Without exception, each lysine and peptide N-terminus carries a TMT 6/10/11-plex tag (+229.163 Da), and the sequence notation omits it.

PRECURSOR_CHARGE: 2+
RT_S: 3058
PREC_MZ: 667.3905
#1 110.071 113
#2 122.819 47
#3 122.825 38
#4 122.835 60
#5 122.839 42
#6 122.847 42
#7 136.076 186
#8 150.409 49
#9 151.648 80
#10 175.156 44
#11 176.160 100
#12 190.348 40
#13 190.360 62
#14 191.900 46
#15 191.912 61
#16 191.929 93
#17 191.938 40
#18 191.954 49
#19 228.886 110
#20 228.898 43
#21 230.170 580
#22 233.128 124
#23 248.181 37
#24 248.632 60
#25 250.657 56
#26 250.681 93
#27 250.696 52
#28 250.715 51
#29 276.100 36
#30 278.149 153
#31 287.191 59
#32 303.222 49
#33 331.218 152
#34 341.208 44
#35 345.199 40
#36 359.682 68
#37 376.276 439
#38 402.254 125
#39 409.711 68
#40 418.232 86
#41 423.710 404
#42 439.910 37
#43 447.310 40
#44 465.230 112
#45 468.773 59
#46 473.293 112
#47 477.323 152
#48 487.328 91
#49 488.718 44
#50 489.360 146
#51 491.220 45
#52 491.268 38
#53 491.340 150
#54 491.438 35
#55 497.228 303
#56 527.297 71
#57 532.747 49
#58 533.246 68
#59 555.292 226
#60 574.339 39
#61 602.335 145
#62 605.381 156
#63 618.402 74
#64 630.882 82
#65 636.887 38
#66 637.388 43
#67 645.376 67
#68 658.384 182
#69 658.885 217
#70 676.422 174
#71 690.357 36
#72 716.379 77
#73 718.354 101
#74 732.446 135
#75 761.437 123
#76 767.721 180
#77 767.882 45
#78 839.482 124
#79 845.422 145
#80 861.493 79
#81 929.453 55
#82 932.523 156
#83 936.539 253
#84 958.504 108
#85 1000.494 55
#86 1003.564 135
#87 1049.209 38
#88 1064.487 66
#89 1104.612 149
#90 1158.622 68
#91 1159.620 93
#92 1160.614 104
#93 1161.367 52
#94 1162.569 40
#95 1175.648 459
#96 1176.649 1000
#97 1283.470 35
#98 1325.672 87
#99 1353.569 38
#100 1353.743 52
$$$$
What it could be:
* TAAENELK (very strong)
Error: +0.7 ppm
Explained intensity: 28%
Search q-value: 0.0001
Residues whose order the peaks leave open: none
Peak assignments: 376.276 (y1); 489.360 (y2); 618.402 (y3); 732.446 (y4); 861.493 (y5); 932.523 (y6); 1003.564 (y7); 331.218 (b1); 402.254 (b2); 473.293 (b3); 602.335 (b4); 716.379 (b5); 845.422 (b6); 958.504 (b7); 303.222 (a1); 574.339 (a4); 658.384 (prec-H2O^2); 230.170 (tag ion); 658.885 (prec-H2O^2 isotope)
Probably mixed in: GMHYQM[Oxidation]APYAQTK (3+, m/z 667.34): 418.232 (b2); 477.323 (y2); 555.292 (b3); 605.381 (y3); 676.422 (y4); 718.354 (b4); 839.482 (y5); 936.539 (y6); 1064.487 (b7)

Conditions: The sample derives from Lacticaseibacillus rhamnosus. Recorded for this sample: strain: BS-Pro-8 (KCTC 15876BP); material: bacterial vesicles (extracellular vesicles and cell-derived vesicles, pooled); method: TMT 6-plex, nano-LC C18, Orbitrap Exploris 480; tmt channels: extracellular vesicles and cell-derived vesicles. The digest was prepared with trypsin. Fragmentation was done with HCD.